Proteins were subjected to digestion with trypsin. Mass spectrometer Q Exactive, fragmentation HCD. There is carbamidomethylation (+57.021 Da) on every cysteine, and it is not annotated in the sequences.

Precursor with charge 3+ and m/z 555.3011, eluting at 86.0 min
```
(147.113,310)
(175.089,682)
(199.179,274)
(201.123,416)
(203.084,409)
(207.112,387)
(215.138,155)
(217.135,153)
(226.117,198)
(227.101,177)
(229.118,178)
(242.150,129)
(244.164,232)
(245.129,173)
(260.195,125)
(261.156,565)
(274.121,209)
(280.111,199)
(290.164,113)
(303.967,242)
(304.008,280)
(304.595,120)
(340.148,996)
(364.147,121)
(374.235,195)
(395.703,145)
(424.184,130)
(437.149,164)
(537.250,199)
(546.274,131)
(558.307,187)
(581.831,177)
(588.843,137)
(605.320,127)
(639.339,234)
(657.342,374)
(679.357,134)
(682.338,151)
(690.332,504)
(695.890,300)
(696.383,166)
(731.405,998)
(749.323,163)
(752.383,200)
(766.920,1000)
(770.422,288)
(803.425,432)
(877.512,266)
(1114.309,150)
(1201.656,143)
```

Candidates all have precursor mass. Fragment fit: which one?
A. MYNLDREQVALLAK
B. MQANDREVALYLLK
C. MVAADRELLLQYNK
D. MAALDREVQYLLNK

D (MAALDREVQYLLNK).

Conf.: 0.99
What each peak is:
ion	m/z
y1	147.113
a2	175.089
int(LD-CO)	201.123
b2	203.084
int(LD)	229.118
y4++	244.164
y2	261.156
b3	274.121
y3	374.235
y9++	581.831
y10++	639.339
y11++	695.890
y12++	731.405
y13++	766.920
y7	877.512